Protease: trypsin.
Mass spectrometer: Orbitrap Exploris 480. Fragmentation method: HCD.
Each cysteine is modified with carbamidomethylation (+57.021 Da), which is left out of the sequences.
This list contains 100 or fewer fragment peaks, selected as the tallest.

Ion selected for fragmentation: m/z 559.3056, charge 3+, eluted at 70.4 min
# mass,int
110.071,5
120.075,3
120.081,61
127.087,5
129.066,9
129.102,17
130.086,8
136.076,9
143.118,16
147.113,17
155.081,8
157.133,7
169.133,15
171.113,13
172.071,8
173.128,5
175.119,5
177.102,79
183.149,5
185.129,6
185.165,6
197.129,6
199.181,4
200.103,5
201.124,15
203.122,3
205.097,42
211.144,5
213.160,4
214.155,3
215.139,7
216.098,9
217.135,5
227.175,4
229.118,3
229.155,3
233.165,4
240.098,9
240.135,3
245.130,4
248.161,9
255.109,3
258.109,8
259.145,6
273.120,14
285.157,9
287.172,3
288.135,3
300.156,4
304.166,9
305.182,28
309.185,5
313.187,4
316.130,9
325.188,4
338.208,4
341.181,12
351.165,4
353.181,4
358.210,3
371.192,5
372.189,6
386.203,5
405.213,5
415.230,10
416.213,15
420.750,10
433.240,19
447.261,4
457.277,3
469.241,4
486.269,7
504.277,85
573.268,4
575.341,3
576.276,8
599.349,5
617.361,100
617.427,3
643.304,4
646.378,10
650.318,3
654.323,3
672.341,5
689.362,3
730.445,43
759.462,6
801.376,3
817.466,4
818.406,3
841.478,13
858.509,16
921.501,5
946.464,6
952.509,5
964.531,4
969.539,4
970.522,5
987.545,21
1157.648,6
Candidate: GFVTNGLEQIIAQGTK
Assignment confidence: 99%
Competing matches: none found
PTMs: none
Theoretical neutral mass: 1674.8941 Da
Precursor error: +0.5 ppm
Intensity explained: 78%
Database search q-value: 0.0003
Measured neutral mass: 1674.895 Da
Order not fixed by the main ion series: G1-F2
Ions assigned:
147.113,y1
248.161,y2
305.182,y3
433.240,y4
504.277,y5
617.361,y6
309.185,y6^2
730.445,y7
858.509,y8
987.545,y9
1157.648,y11
205.097,b2
304.166,b3
405.213,b4
576.276,b6
689.362,b7
818.406,b8
946.464,b9
129.102,y1-H2O
130.086,y1-NH3
287.172,y3-H2O
415.230,y4-H2O
416.213,y4-NH3
486.269,y5-H2O
599.349,y6-H2O
841.478,y8-NH3
420.750,y8-H2O^2
969.539,y9-H2O
970.522,y9-NH3
672.341,b7-NH3
801.376,b8-NH3
177.102,a2
143.118,internal-GL-CO
157.133,internal-IA-CO
171.113,internal-GL
172.071,internal-NG
173.128,internal-VT-CO
185.129,internal-IA
199.181,internal-II-CO
200.103,internal-AQ
201.124,internal-VT
216.098,internal-TN
227.175,internal-II
240.098,internal-EQ-H2O
255.109,internal-TNG-H2O
258.109,internal-EQ
273.120,internal-TNG
285.157,internal-NGL
300.156,internal-GLE
313.187,internal-IAQ
353.181,internal-LEQ-H2O
371.192,internal-LEQ
372.189,internal-VTNG
386.203,internal-TNGL
120.081,Imm-F